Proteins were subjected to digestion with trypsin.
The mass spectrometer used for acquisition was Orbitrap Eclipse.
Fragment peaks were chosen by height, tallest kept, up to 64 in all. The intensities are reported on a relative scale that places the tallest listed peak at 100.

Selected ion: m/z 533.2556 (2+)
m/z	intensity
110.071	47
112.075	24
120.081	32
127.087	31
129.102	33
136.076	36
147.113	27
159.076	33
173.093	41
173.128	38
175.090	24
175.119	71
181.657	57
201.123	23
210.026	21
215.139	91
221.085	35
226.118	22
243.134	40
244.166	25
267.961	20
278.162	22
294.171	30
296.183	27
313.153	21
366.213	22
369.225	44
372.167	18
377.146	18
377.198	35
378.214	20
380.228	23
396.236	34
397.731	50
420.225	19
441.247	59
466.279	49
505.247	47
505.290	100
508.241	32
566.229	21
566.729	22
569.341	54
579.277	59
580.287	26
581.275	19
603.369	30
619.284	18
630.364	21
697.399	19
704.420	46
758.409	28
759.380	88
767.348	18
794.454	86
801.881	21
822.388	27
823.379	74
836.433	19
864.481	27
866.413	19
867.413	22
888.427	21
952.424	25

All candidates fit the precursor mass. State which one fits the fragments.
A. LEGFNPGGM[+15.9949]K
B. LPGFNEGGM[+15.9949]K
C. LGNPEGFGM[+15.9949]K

A = LEGFNPGGM[+15.9949]K. Matched fragment ions of the b and y series: 6 for A, 2 for B and 2 for C.

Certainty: 99%
Peaks accounted for: y1 +K 147.113, y5 505.247, y6 +N 619.284, y8 +GF 823.379, y9 +E 952.424, b2 +LE 243.134, y1-H2O 129.102, y5-CH4SO 441.247, y8-CH4SO 759.380, y9-CH4SO 888.427, a2 215.139, imm F 120.081
Probable second peptide in the scan: AYHAM[+15.9949]SSTHEANTMAMMAR (4+), giving y1 175.119, b3 372.167, y3 377.198, y4 508.241, y5 579.277